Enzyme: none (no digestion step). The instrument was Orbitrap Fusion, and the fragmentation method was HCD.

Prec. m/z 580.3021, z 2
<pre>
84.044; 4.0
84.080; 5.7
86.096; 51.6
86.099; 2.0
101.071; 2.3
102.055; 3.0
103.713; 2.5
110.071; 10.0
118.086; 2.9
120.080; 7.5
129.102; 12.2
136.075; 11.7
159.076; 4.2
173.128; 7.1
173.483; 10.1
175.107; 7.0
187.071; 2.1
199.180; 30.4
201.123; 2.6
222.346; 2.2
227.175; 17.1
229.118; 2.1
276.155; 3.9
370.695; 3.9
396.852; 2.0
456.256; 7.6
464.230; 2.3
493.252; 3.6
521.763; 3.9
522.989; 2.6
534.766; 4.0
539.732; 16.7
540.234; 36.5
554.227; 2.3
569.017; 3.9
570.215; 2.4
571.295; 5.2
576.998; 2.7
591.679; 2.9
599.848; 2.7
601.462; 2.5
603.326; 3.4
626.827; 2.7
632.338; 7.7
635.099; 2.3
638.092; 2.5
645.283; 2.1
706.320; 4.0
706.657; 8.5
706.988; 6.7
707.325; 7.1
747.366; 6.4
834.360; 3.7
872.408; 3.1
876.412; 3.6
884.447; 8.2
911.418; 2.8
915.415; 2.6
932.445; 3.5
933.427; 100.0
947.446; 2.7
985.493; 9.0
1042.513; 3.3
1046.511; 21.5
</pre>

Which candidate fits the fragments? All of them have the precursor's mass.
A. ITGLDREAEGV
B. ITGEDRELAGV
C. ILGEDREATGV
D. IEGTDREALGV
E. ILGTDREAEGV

C, which is ILGEDREATGV.

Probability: 99%
Explained peaks: imm E-H2O at 84.044, imm L/I at 86.096, imm E at 102.055, y1 at 118.086, int(TG) at 159.076, y2 at 175.107, int(GE) at 187.071, a2 at 199.180, b2 at 227.175, y3 at 276.155, b9²⁺ at 493.252, b10²⁺ at 521.763, p-H2O²⁺ at 571.295, y6 at 632.338, y7 at 747.366, y8 at 876.412, b8 at 884.447, y9-H2O at 915.415, y9 at 933.427, b9 at 985.493, b10 at 1042.513, y10 at 1046.511